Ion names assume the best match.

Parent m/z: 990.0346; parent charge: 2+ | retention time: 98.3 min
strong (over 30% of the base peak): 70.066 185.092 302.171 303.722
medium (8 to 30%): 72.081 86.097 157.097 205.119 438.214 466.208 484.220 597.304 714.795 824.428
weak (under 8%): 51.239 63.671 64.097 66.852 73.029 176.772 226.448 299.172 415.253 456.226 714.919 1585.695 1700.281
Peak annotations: 205.119: y2; 302.171: y3; 415.253: y4; 484.220: b4; 597.304: b5; 824.428: b7; 466.208: b4-H2O; 456.226: a4; 157.097: internal PS-CO; 185.092: internal PS; 299.172: internal NLA; 70.066: immonium P; 72.081: immonium V; 86.097: immonium L/I
First choice: (-17.03)-QWSVLNLAAQTALGQIPSV
Match confidence: 0.90
Mods: cyclisation to pyroglutamate on the N-terminus; Calculated monoisotopic mass: 1978.0524 Da; Precursor mass error: +1.1 ppm; Matched intensity: 73%; Cleavages seen: 6 of 18; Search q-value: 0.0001; Residues the ladder does not order: Q1-V4, N6-L7, A8-Q15, S18-V19

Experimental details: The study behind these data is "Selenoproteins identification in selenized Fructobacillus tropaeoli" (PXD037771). The sample is from Fructobacillus tropaeoli. Experimental condition: strain: CRL 2034; material: cell-free extract; medium: MRSf; time: 24 h growth; extract: size-exclusion chromatography selenium peak fraction, trypsin digest. Digestion: trypsin. Acquisition: HCD on Q Exactive HF.